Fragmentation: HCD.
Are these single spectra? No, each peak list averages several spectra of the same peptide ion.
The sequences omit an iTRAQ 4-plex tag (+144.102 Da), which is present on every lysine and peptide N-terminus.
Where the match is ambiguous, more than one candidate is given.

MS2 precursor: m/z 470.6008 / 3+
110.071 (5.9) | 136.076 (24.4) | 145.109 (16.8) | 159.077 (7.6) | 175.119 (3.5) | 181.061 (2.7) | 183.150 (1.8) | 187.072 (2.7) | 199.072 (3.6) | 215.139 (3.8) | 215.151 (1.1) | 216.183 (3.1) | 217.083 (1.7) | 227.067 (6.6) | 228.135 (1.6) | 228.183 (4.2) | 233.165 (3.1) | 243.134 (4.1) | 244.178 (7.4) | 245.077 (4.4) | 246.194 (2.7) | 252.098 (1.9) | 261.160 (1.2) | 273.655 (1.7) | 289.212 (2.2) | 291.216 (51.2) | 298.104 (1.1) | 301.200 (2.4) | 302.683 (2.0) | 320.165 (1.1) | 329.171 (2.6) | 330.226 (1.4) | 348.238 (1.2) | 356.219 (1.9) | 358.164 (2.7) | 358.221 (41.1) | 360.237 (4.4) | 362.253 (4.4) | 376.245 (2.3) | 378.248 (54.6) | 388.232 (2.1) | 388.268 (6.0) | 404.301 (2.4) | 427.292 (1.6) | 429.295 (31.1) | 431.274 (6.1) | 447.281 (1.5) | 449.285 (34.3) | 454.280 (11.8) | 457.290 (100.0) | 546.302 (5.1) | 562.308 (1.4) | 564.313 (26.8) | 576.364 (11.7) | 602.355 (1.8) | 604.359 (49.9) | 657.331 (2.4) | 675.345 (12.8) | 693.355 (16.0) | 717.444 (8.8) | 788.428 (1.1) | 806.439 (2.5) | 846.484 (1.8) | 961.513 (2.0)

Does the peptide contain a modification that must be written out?
No, none.

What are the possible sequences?
VNVFIEDASK - 99%

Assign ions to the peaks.
145.11 tag ion, 159.08 int AS, 187.07 int DA, 215.14 int IE-CO, 216.18 a1, 217.08 int ED-CO, 227.07 int ED-H2O, 233.17 int FI-CO, 243.13 int IE, 244.18 b1, 245.08 int ED, 261.16 int FI, 273.66 y4-H2O²⁺, 291.22 y1, 330.23 a2, 358.16 int IED, 358.22 b2, 360.24 y2-H2O, 378.25 y2, 429.30 a3, 431.27 y3-H2O, 449.29 y3, 457.29 b3, 546.30 y4-H2O, 564.31 y4, 576.36 a4, 604.36 b4, 675.35 y5-H2O, 693.36 y5, 717.44 b5, 788.43 y6-H2O, 806.44 y6, 846.48 b6, 961.51 b7

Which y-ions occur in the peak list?
y1, y2, y3, y4, y5 and y6.